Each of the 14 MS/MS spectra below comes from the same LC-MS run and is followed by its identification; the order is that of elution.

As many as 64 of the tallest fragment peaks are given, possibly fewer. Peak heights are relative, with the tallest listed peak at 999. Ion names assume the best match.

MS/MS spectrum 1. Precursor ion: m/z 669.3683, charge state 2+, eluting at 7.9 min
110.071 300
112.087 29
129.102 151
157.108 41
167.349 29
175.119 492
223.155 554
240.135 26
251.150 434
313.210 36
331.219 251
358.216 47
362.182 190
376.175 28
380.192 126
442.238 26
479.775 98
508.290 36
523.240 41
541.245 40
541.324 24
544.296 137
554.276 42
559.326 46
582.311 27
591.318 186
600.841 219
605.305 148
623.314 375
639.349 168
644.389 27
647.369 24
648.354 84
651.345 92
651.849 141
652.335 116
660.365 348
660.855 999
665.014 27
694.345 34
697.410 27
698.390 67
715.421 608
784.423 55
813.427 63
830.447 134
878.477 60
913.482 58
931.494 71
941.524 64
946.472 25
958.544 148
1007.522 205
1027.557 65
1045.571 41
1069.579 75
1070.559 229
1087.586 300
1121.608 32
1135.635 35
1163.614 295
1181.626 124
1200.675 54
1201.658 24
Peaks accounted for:
175.119 → y1
331.219 → y2
644.389 → y5
715.421 → y6
358.216 → y6^2
830.447 → y7
958.544 → y8
479.775 → y8^2
1087.586 → y9
544.296 → y9^2
1200.675 → y10
600.841 → y10^2
251.150 → b2
380.192 → b3
508.290 → b4
623.314 → b5
694.345 → b6
878.477 → b8
1007.522 → b9
1163.614 → b10
582.311 → b10^2
157.108 → y1-18
313.210 → y2-18
697.410 → y6-18
698.390 → y6-17
813.427 → y7-17
941.524 → y8-17
1069.579 → y9-18
1070.559 → y9-17
362.182 → b3-18
605.305 → b5-18
223.155 → a2
660.365 → precursor-18^2
660.855 → precursor-17^2
110.071 → imm H
112.087 → imm R-17
Best candidate: HIEKDAALERR
Assignment confidence: secure

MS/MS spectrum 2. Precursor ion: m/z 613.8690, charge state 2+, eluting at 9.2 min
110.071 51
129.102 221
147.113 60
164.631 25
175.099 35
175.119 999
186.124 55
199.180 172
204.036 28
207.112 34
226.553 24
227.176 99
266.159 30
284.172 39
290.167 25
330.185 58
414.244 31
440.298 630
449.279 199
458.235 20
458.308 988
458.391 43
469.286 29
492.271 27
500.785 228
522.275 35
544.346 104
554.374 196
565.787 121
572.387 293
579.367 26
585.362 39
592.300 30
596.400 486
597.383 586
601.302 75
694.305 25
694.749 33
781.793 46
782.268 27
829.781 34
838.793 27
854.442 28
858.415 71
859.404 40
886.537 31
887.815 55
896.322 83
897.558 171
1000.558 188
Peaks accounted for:
147.113 → y1
544.346 → y5
897.558 → y8
449.279 → y8^2
1000.558 → y9
500.785 → y9^2
227.176 → b2
330.185 → b3
129.102 → y1-18
492.271 → y9-17^2
199.180 → a2
Best candidate: LICPQKPATKK
Assignment confidence: probable

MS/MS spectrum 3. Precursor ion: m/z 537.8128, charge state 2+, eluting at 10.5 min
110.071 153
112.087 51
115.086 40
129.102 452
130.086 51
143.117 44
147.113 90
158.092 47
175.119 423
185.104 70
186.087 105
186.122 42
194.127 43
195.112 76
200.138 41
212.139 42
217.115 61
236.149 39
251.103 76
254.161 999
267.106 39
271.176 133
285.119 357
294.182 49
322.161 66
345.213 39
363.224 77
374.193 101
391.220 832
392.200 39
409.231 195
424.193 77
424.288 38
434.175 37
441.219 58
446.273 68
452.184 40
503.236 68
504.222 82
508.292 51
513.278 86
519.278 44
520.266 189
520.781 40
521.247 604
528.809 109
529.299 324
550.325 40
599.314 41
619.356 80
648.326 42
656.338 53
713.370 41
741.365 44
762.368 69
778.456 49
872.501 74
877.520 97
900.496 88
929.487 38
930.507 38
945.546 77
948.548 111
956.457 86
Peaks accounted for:
175.119 → y1
619.356 → y5
186.122 → b2
900.496 → b8
158.092 → y1-17
271.176 → y2-17
929.487 → y8-17
528.809 → precursor-18^2
529.299 → precursor-17^2
112.087 → imm R-17
Best candidate: KGNRPSFIR
Assignment confidence: probable

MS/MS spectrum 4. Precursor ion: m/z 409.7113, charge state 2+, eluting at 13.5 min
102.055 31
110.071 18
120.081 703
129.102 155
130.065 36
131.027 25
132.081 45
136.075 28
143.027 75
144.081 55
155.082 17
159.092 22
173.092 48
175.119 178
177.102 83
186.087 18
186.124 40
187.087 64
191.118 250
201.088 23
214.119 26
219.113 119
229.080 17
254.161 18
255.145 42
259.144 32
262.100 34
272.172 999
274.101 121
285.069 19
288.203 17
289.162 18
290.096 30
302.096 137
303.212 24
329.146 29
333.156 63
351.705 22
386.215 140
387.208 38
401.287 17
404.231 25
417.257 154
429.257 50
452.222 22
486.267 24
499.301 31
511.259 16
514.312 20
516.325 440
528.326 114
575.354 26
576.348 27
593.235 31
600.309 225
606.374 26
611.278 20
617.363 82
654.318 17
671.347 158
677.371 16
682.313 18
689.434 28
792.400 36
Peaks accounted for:
175.119 → y1
272.172 → y2
486.267 → y4
600.309 → y5
671.347 → y6
219.113 → b2
333.156 → b3
254.161 → y2-18
255.145 → y2-17
654.318 → y6-17
191.118 → a2
186.087 → int(AN)
186.124 → int(NV-28)
214.119 → int(NV)
329.146 → int(NVD)
120.081 → imm F
Best candidate: FANVDPR
Assignment confidence: secure
Further peaks fit a co-eluting peptide: GFTQDYKPGGR (3+, m/z 409.20): y3 289.162, y4 386.215, y5 514.312, y6 677.371, y7 792.400

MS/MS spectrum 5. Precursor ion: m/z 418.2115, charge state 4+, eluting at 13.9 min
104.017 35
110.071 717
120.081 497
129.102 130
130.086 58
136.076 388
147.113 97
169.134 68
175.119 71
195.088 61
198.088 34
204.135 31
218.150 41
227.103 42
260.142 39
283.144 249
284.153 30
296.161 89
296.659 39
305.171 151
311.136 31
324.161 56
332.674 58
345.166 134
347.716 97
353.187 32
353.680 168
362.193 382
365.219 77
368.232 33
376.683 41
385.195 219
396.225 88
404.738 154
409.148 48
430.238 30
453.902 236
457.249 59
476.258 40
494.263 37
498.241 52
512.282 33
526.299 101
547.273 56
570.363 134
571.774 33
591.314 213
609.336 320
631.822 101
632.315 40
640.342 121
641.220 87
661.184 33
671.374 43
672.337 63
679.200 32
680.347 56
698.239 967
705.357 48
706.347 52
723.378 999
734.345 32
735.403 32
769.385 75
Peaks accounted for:
147.113 → y1
218.150 → y2
365.219 → y3
494.263 → y4
591.314 → y5
296.161 → y5^2
706.347 → y6
353.680 → y6^2
631.822 → y11^2
680.347 → y12^2
453.902 → y12^3
311.136 → b2
284.153 → b7^3
129.102 → y1-18
130.086 → y1-17
345.166 → y6-17^2
283.144 → a2
120.081 → imm F
136.076 → imm Y
Best candidate: FYPGEKKNDPEFAK
Assignment confidence: secure

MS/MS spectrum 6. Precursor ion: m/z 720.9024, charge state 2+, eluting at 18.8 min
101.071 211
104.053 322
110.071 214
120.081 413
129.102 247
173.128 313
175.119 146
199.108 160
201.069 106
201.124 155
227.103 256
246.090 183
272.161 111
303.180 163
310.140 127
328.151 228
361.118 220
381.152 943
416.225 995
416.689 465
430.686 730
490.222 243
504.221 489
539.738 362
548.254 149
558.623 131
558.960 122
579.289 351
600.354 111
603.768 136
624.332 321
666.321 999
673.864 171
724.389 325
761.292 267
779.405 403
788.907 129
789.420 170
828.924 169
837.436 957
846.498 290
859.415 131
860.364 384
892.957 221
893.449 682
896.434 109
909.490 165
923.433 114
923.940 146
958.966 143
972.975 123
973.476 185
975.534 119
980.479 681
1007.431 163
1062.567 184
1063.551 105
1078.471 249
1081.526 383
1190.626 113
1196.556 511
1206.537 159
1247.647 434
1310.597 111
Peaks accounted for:
175.119 → y1
600.354 → y5
909.490 → y8
272.161 → b3
110.071 → imm H
120.081 → imm F
Best candidate: AISFLATHPEAKR
Assignment confidence: probable
Further peaks fit a co-eluting peptide: MNDTSNLSYPGSR (2+, m/z 721.32): b2 246.090, b3 361.118, y4 416.225, y5 579.289, y6 666.321, y7 779.405, y8 893.449, y9 980.479, y10 1081.526, y11 1196.556, y12 1310.597

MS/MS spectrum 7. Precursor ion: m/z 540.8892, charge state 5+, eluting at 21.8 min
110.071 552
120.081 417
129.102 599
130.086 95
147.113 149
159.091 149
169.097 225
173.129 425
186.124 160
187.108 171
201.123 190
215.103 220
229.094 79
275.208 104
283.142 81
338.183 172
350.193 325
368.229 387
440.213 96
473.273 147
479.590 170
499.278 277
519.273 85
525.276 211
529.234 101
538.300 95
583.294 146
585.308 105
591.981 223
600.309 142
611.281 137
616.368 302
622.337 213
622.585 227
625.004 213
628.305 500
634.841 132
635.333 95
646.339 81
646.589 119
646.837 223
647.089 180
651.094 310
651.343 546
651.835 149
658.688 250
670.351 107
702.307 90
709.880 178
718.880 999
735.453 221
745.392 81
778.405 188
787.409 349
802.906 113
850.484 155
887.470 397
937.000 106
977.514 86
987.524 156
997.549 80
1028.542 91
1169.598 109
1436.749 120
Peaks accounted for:
147.113 → y1
275.208 → y2
735.453 → y6
368.229 → y6^2
850.484 → y7
997.549 → y8
499.278 → y8^2
1169.598 → y10
585.308 → y10^2
634.841 → y11^2
670.351 → y12^2
1436.749 → y13
718.880 → y13^2
479.590 → y13^3
787.409 → y14^2
525.276 → y14^3
887.470 → y16^2
591.981 → y16^3
937.000 → y17^2
625.004 → y17^3
987.524 → y18^2
658.688 → y18^3
215.103 → b2
628.305 → b6
1028.542 → b10
129.102 → y1-18
130.086 → y1-17
709.880 → y13-18^2
778.405 → y14-18^2
611.281 → b6-17
187.108 → a2
600.309 → a6
169.097 → int(PA)
173.129 → int(VT-28)
186.124 → int(GK)
201.123 → int(VT)
229.094 → int(NN)
338.183 → int(TVH)
440.213 → int(PAVGD)
110.071 → imm H
120.081 → imm F
Best candidate: VDGKNNVTVTVHPAVGDFDGFQKKK
Assignment confidence: secure

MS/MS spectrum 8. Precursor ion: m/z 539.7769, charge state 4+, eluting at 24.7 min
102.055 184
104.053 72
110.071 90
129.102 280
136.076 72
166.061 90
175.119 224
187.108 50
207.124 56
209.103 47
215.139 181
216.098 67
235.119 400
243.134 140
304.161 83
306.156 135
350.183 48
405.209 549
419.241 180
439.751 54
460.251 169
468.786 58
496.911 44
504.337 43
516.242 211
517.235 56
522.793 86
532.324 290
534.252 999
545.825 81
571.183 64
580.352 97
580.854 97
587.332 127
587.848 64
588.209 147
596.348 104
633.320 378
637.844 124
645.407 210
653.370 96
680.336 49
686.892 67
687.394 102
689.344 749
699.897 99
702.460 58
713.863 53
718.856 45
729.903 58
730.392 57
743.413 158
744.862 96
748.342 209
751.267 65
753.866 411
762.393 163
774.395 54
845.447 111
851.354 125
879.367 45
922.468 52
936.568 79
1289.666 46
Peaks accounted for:
175.119 → y1
304.161 → y2
405.209 → y3
534.252 → y4
633.320 → y5
748.342 → y6
851.354 → y7
235.119 → b2
306.156 → b3
419.241 → b4
532.324 → b5
645.407 → b6
936.568 → b8
468.786 → b8^2
545.825 → b10^2
596.348 → b11^2
653.370 → b12^2
762.393 → b14^2
516.242 → y4-18
207.124 → a2
209.103 → int(HA)
216.098 → int(TN)
588.209 → int(PGTNCD)
102.055 → imm E
110.071 → imm H
136.076 → imm Y
Best candidate: PHALLLKYPGTNCDVETER
Assignment confidence: secure

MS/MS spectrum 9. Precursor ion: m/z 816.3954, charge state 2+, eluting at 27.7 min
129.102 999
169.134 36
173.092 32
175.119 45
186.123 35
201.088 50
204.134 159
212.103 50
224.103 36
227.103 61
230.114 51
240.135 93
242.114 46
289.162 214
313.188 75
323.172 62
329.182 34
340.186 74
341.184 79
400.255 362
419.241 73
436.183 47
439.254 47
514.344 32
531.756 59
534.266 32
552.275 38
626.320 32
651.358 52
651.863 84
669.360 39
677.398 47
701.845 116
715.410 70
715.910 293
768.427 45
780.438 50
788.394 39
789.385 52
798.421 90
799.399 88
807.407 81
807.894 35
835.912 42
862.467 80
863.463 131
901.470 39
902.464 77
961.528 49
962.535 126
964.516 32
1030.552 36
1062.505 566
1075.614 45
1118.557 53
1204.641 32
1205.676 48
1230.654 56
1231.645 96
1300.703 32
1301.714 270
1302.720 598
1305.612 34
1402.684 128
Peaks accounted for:
175.119 → y1
419.241 → y3
534.266 → y4
1062.505 → y10
531.756 → y10^2
1402.684 → y14
701.845 → y14^2
230.114 → b2
788.394 → y7-17
212.103 → b2-18
552.275 → b6-18
Best candidate: QTPGSVPCGTAVDFPR
Assignment confidence: probable

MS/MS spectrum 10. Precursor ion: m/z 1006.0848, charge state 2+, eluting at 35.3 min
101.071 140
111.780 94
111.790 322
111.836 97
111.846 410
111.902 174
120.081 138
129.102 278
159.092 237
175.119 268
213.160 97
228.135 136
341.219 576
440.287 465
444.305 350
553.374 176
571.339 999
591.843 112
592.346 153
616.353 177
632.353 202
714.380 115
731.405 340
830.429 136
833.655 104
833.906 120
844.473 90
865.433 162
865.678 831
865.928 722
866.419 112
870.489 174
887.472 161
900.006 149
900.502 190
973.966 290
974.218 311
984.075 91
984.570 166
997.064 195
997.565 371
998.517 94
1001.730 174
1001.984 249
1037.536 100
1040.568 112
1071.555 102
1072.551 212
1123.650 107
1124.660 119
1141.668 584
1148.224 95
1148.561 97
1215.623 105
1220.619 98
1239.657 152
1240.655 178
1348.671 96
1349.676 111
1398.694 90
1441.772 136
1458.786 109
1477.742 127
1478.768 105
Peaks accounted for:
175.119 → y1
444.305 → y3
616.353 → y5
1141.668 → y10
571.339 → y10^2
1458.786 → y13
900.006 → y16^2
213.160 → b2
341.219 → b3
440.287 → b4
553.374 → b5
870.489 → b8
1123.650 → y10-18
1441.772 → y13-17
997.565 → precursor-17^2
101.071 → imm Q
900.502 → y16^2+i
1124.660 → y10-18+i
Best candidate: IVQVITTDGILIEGDLRR
Assignment confidence: probable

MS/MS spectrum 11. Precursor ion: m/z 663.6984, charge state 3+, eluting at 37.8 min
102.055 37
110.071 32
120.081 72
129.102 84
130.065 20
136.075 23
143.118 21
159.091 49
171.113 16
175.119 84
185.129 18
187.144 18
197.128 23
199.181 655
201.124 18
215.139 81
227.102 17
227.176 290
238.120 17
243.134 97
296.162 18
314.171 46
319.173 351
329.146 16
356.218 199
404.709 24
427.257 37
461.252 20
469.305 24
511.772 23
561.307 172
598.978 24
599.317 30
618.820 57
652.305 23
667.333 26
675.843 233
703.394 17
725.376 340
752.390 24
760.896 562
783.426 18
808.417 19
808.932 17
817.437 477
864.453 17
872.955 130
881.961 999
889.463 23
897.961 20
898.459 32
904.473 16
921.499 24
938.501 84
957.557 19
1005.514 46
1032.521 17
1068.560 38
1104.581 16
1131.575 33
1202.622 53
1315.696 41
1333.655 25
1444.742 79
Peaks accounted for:
175.119 → y1
319.173 → y3
652.305 → y6
404.709 → y7^2
921.499 → y8
461.252 → y8^2
511.772 → y9^2
561.307 → y10^2
618.820 → y11^2
675.843 → y12^2
725.376 → y13^2
760.896 → y14^2
817.437 → y15^2
881.961 → y16^2
938.501 → y17^2
227.176 → b2
356.218 → b3
469.305 → b4
1005.514 → y9-17
1104.581 → y10-17
1333.655 → y12-17
667.333 → y12-17^2
808.932 → y15-17^2
872.955 → y16-18^2
199.181 → a2
143.118 → int(AV-28)
171.113 → int(AV)
185.129 → int(LA)
187.144 → int(TL-28)
197.128 → int(TL-18)
201.124 → int(VT)
215.139 → int(TL)
243.134 → int(IE)
296.162 → int(ELA-18)
314.171 → int(ELA)
329.146 → int(VND)
427.257 → int(IELA)
102.055 → imm E
120.081 → imm F
Best candidate: LIELAVNDVTLRFADGSR
Assignment confidence: secure

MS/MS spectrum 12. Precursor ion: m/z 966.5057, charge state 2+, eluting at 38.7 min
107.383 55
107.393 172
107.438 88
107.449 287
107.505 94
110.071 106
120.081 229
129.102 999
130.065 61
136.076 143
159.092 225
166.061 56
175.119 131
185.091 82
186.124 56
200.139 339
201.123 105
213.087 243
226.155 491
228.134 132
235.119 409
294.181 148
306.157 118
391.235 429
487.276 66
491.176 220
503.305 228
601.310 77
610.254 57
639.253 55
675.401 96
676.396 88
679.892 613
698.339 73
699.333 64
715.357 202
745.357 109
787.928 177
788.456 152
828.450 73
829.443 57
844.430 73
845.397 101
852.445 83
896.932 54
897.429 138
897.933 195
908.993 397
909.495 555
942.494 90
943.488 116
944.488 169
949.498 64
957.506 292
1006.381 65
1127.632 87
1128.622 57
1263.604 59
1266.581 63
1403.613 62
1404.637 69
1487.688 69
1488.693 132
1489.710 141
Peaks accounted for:
175.119 → y1
503.305 → y4
679.892 → y13^2
787.928 → y15^2
852.445 → y16^2
908.993 → y17^2
845.397 → b8
601.310 → y5-17
745.357 → y7-17
844.430 → y8-17
201.123 → a2
957.506 → precursor-18^2
909.495 → y17^2+i
Best candidate: DIETDTLGILVSGDRTAR
Assignment confidence: probable

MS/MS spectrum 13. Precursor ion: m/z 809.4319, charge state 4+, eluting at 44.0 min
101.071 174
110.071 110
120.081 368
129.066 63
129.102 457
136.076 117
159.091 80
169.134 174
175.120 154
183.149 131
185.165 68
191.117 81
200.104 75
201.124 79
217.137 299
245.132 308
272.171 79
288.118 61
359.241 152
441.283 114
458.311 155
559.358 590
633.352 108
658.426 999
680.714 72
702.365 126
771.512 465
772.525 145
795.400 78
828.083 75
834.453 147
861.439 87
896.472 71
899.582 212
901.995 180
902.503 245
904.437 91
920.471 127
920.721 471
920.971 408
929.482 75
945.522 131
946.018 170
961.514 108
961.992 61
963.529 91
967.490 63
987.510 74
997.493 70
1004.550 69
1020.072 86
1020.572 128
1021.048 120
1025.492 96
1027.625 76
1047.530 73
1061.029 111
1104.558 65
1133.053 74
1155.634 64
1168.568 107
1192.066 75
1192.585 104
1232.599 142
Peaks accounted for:
175.120 → y1
359.241 → y3
458.311 → y4
559.358 → y5
658.426 → y6
771.512 → y7
899.582 → y8
1027.625 → y10
245.132 → b2
834.453 → b8
904.437 → b17^2
1025.492 → b19^2
1061.029 → b20^2
1133.053 → b22^2
1168.568 → b23^2
1232.599 → b24^2
441.283 → y4-17
795.400 → b15-18^2
217.137 → a2
129.066 → int(GA)
200.104 → int(AQ)
201.124 → int(VT)
288.118 → int(EAS)
101.071 → imm Q
120.081 → imm F
Best candidate: LMVGTGKFPSNESMKEALEASGAQIVTVALR
Assignment confidence: probable

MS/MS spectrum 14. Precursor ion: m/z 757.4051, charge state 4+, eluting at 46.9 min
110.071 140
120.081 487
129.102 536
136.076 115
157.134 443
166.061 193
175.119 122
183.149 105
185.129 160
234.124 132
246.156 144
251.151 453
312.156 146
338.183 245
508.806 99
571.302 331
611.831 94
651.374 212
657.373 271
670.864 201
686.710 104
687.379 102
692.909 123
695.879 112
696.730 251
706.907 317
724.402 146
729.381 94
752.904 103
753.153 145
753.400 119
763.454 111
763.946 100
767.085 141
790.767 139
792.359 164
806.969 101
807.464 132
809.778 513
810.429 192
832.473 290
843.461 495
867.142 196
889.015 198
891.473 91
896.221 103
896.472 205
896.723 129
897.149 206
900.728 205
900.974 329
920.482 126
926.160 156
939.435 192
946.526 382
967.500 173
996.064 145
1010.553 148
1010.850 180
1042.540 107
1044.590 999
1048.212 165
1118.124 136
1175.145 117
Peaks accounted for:
175.119 → y1
508.806 → y8^2
651.374 → y11^2
832.473 → y14^2
889.015 → y15^2
946.526 → y16^2
996.064 → y17^2
1044.590 → y18^2
696.730 → y18^3
1118.124 → y19^2
1175.145 → y20^2
897.149 → y23^3
926.160 → y24^3
251.151 → b2
338.183 → b3
792.359 → b7
939.435 → b8
706.907 → y12-17^2
752.904 → precursor-18^4
753.153 → precursor-17^4
312.156 → int(PVD)
110.071 → imm H
120.081 → imm F
753.400 → precursor-17^4+i
Best candidate: IHSPNENFPVDLFSKGIDMSQILLRR
Assignment confidence: probable

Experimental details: The sample originates from Akkermansia muciniphila ATCC BAA-835. The sample: strain: MucT (ATCC BAA-835); material: cells; medium: basal medium; treatment: vehicle control; time: 21 h. The protease used was trypsin. Instrument: Orbitrap Exploris 480 (fragmentation by HCD).